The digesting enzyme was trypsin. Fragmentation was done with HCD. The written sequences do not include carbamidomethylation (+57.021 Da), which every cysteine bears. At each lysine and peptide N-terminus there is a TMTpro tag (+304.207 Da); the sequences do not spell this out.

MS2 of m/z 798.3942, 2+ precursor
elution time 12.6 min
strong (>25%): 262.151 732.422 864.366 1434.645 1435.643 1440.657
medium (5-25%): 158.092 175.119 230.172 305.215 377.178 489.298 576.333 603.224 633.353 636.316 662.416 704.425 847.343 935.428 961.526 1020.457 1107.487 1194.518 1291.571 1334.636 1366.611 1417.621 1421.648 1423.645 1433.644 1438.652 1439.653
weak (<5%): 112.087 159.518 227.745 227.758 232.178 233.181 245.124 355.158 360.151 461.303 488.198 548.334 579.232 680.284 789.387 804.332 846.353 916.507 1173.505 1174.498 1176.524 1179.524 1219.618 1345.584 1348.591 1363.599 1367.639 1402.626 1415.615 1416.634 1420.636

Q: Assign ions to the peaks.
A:
175.119,y1
262.151,y2
377.178,y3
579.232,y5
680.284,y6
864.366,y8
1020.457,y10
1107.487,y11
1194.518,y12
489.298,b2
576.333,b3
633.353,b4
732.422,b5
916.507,b7
1219.618,b10
1334.636,b11
158.092,y1-NH3
245.124,y2-NH3
360.151,y3-NH3
846.353,y8-H2O
847.343,y8-NH3
1176.524,y12-H2O
461.303,a2
548.334,a3
704.425,a5
789.387,precursor-H2O++
488.198,internal-PSTSD
603.224,internal-PSTSDD
112.087,imm R-NH3
305.215,cleaved tag

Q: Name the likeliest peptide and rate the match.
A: PSSGVPSTSDDSR
Match probability: 0.99